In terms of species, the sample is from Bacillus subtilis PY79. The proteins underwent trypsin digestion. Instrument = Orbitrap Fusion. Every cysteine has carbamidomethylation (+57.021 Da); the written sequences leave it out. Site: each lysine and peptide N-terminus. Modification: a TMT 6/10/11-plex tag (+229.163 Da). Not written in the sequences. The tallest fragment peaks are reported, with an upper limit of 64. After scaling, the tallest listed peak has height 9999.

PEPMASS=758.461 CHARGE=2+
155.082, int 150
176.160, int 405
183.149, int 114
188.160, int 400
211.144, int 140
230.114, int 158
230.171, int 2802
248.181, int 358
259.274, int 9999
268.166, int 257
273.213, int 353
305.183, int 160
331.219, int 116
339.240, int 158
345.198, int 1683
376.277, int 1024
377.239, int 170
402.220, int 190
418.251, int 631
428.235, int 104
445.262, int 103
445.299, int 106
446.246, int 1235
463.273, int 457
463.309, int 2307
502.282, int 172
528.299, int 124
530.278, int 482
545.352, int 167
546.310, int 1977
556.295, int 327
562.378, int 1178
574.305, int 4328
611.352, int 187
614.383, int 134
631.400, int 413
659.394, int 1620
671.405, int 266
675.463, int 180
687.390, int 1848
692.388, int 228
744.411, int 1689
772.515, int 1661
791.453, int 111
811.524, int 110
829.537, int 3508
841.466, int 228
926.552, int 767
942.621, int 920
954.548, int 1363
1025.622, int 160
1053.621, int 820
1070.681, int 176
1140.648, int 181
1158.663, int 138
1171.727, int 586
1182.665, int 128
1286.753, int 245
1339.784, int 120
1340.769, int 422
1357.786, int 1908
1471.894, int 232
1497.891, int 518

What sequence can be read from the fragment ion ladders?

Since the precursor at m/z 758.461 has charge 2+, its neutral mass is 1514.907 Da.

y ions read from the C-terminal end; the starting point is water plus a proton (19.018):
y1 376.277: +357.259 = K(+229.16)
y2 463.309: +87.032 = S
y3 562.378: +99.069 = V
y4 675.463: +113.085 = L/I
y5 772.515: +97.052 = P
y6 829.537: +57.022 = G
y7 942.621: +113.084 = L/I
y8 1070.681: +128.060 = Q
y9 1171.727: +101.046 = T
From the end of the y ladder to the whole peptide (MH+): 344.19 = D with the terminal +229.16

Beginning at a proton (1.007), read the b ions from the N-terminus:
b1 345.198: +344.191 = D with the terminal +229.16
b2 446.246: +101.048 = T
b3 574.305: +128.059 = Q
b4 687.390: +113.085 = L/I
b5 744.411: +57.021 = G
b6 841.466: +97.055 = P
b7 954.548: +113.082 = L/I
b8 1053.621: +99.073 = V
b9 1140.648: +87.027 = S
The gap from the last b ion to the whole peptide (MH+, less water) is 357.26, which corresponds to K(+229.16)

The spectrum is assigned to DTQIGPLVSK, calculated mass 1514.907 Da. Telling L from I takes more than these masses.

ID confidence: 99%
Peaks accounted for: [(155.082, "internal-GP"), (183.149, "internal-PL-CO"), (211.144, "internal-PL"), (230.114, "internal-TQ"), (230.171, "whole tag"), (268.166, "internal-IGP"), (345.198, "b1"), (376.277, "y1"), (418.251, "a2"), (428.235, "b2-H2O"), (445.299, "y2-H2O"), (446.246, "b2"), (463.309, "y2"), (545.352, "y3-NH3"), (546.310, "a3"), (556.295, "b3-H2O"), (562.378, "y3"), (574.305, "b3"), (659.394, "a4"), (675.463, "y4"), (687.390, "b4"), (744.411, "b5"), (772.515, "y5"), (811.524, "y6-H2O"), (829.537, "y6"), (841.466, "b6"), (926.552, "a7"), (942.621, "y7"), (954.548, "b7"), (1025.622, "a8"), (1053.621, "b8"), (1070.681, "y8"), (1140.648, "b9"), (1171.727, "y9")]